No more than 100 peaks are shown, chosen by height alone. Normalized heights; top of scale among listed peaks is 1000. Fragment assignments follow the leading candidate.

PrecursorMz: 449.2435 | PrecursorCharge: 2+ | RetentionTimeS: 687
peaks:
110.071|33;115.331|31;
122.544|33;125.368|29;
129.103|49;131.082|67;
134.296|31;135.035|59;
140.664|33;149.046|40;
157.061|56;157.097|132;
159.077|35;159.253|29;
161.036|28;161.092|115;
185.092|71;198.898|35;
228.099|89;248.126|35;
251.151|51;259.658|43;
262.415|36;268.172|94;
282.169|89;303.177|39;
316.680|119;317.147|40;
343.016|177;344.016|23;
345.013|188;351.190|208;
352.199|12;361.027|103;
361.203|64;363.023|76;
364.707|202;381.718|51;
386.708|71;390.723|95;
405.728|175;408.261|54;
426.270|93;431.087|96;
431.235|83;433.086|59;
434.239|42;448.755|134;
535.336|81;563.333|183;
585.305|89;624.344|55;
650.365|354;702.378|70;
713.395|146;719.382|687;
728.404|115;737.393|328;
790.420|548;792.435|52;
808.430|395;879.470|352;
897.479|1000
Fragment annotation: 110.071 (Imm-H), 131.082 (int. SA-CO), 157.097 (a2), 159.077 (int. SA), 161.092 (y2), 185.092 (b2), 248.126 (y3), 251.151 (int. LH), 282.169 (b5 2+), 316.680 (b6-H2O 2+), 317.147 (y4-H2O), 405.728 (y8 2+), 408.261 (b4-H2O), 426.270 (b4), 535.336 (a5), 563.333 (b5), 585.305 (y6), 650.365 (b6), 713.395 (y7), 719.382 (b7-H2O), 737.393 (b7), 790.420 (b8-H2O), 792.435 (y8-H2O), 808.430 (b8), 897.479 (parent)
Top hit: SPKLHSSAA (0.99)
Molecular formula: C38H64N12O13
Monoisotopic mass: 896.4716 Da
Mass error: +1.0 ppm
Intensity explained: 62%
Protein match: Chromobox protein homolog 6 (CBX6, O95503)
Residues: 107-115

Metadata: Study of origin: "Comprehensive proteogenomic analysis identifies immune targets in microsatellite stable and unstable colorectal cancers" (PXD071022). Material from Homo sapiens was analysed. Recorded for this sample: material: primary tumor tissue (colon); clinical group: colorectal adenocarcinoma; extract: HLA class I peptides (W6/32 immunoprecipitation). Prep note: protease digestion skipped. Acquisition was done on Orbitrap Ascend.